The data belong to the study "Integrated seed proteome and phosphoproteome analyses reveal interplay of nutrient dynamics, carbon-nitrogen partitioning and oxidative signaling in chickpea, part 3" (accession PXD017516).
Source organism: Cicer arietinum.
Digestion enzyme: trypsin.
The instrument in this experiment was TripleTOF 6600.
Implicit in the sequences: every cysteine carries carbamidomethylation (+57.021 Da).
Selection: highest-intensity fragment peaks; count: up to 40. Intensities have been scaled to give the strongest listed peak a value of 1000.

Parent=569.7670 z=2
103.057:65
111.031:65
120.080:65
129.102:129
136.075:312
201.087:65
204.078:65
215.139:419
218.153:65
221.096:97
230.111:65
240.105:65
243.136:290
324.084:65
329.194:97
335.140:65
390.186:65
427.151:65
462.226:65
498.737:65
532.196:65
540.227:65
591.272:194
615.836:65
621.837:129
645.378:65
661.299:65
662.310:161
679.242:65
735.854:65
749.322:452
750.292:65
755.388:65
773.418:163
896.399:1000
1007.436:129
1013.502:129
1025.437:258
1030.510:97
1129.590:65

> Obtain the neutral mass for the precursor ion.
The value is 1137.519 Da, the product of (m/z − 1.00728) and 2.

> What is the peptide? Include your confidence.
LEFSAEDEAK
Reliability: very high
Other contenders: none

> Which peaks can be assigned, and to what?
y2 +AK = 218.15, y4 +DE = 462.23, y5 +E = 591.27, y6 +A = 662.31, y7 +S = 749.32, y8 +F = 896.40, y9 +E = 1025.44, b2 +LE = 243.14, y9-H2O = 1007.44, a2 = 215.14, imm. F = 120.08

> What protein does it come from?
threonine--tRNA ligase (LOC101507141, A0A1S2XK38), residues 577 to 586.

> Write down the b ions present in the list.
b2.

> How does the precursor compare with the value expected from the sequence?
The computed m/z is 569.7668; the error is therefore +0.4 ppm.